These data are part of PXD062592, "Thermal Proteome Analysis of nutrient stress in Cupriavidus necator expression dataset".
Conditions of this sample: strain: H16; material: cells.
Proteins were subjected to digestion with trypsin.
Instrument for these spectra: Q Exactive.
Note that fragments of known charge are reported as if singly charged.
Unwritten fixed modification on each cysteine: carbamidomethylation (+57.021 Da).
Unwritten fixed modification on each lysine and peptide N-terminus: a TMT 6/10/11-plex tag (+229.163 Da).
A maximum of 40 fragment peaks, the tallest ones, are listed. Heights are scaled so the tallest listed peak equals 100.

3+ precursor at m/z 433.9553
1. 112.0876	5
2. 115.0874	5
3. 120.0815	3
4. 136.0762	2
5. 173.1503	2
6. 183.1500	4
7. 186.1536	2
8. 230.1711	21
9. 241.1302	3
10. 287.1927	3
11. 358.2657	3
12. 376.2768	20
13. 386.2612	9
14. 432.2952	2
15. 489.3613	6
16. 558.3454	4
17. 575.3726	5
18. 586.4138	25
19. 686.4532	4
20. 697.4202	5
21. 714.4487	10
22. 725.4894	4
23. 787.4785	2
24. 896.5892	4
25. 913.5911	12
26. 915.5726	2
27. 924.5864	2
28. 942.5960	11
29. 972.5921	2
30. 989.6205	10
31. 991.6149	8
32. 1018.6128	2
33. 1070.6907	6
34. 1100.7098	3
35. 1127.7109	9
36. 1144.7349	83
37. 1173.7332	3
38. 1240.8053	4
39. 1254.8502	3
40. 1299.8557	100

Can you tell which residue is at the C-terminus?
Residue: lysine (K).

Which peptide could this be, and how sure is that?
- GVATRPIK - 99%

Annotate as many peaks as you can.
1299.8557 precursor
586.4138 y3
230.1711 whole tag
376.2768 y1
714.4487 b5
386.2612 b2
489.3613 y2
697.4202 b5-NH3
112.0876 Imm-R-NH3
896.5892 y6-H2O
686.4532 a5
725.4894 y4-NH3
558.3454 b4
287.1927 b1
358.2657 a2
924.5864 b7

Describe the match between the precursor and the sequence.
The theoretical m/z is 433.9553, which gives an error of +0.1 ppm.

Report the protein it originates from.
Malic enzyme (NADP) (maeB, Q0KCX7), residues 419 to 426.

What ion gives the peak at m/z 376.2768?
m/z 376.2768: y1, the last residue (K), charge 1+.

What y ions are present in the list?
y1, y2 and y3.